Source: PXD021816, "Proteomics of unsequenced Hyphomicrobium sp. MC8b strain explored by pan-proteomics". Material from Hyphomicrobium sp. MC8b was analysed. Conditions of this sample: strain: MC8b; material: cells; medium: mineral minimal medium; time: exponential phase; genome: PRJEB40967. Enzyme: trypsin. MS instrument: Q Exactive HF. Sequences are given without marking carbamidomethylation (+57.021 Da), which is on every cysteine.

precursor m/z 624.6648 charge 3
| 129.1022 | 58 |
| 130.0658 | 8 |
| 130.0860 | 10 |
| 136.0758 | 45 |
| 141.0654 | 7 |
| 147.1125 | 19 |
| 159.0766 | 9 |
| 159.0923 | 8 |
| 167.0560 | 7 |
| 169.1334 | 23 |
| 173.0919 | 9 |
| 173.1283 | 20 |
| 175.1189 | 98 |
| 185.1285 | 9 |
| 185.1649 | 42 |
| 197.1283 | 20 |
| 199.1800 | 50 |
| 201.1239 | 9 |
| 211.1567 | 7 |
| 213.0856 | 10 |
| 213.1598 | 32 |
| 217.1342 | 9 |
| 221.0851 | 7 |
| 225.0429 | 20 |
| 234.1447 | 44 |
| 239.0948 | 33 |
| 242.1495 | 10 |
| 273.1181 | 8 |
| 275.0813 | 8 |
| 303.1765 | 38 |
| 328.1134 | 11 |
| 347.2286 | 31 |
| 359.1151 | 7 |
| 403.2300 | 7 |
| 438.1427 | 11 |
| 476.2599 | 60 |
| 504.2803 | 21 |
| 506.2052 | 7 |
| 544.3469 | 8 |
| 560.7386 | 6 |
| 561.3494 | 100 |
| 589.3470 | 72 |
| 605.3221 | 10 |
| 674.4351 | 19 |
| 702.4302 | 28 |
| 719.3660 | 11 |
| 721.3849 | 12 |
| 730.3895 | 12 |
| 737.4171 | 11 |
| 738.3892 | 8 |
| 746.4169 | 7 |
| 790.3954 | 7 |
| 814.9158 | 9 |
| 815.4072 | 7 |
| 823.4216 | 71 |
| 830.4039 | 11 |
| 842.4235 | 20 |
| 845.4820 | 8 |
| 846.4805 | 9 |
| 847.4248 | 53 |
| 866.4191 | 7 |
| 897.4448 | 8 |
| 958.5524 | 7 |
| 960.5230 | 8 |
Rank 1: VIIQDDVEIGANTTIDR
ID confidence: 0.99
Calculated monoisotopic mass: 1870.9636 Da; Bonds covered: 9 of 16; Precursor neutral mass: 1870.973 Da
Peak assignments: 175.12 [y1], 847.42 [y8], 185.16 [a2], 213.16 [b2], 504.28 [y4], 719.37 [y6], 830.40 [y15++], 605.32 [y5], 242.15 [internal-IGA], 273.12 [y2-NH3], 960.52 [y9], 790.40 [y7], 403.23 [y3]